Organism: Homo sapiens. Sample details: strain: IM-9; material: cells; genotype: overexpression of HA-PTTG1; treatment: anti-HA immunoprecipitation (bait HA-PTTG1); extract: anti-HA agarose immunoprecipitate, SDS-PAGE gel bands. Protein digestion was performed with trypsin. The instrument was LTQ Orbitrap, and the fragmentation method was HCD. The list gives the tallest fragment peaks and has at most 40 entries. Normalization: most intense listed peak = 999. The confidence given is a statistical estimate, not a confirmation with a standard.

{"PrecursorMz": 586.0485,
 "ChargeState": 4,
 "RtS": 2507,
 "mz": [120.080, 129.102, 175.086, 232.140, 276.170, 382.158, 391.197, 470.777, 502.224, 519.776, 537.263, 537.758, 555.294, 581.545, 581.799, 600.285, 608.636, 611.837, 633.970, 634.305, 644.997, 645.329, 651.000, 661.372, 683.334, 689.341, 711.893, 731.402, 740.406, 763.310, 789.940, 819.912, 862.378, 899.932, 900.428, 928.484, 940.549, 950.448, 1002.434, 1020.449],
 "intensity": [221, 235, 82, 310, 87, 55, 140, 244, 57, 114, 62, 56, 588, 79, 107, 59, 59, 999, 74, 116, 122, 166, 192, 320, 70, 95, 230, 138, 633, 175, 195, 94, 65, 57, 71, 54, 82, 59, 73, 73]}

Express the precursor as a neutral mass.
M = (m/z − 1.00728) × 4 = 2340.165 Da.

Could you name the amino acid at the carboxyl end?
Arginine, written R.

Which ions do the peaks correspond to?
232.140: y2 +GR; 519.776: y9²⁺; 555.294: y10²⁺ +A; 611.837: y11²⁺ +L; 661.372: y12²⁺ +V; 711.893: y13²⁺ +T; 740.406: y14²⁺ +G; 789.940: y15²⁺ +V; 651.000: y18³⁺ +PN[Deamidated]C[Carbamidomethyl]; 689.341: y19³⁺ +D; 276.170: b2 +FK; 391.197: b3 +D; 763.310: b6 +PN[Deamidated]C[Carbamidomethyl]; 382.158: b6²⁺; 862.378: b7 +V; 1020.449: b9 +GT; 731.402: y14-H2O²⁺; 1002.434: b9-H2O; 581.545: precursor-H2O⁴⁺; 120.080: immonium F; 581.799: precursor-H2O⁴⁺+i

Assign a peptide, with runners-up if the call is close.
FKDPN[Deamidated]C[Carbamidomethyl]VGTVLASRPHTLDGR (very likely)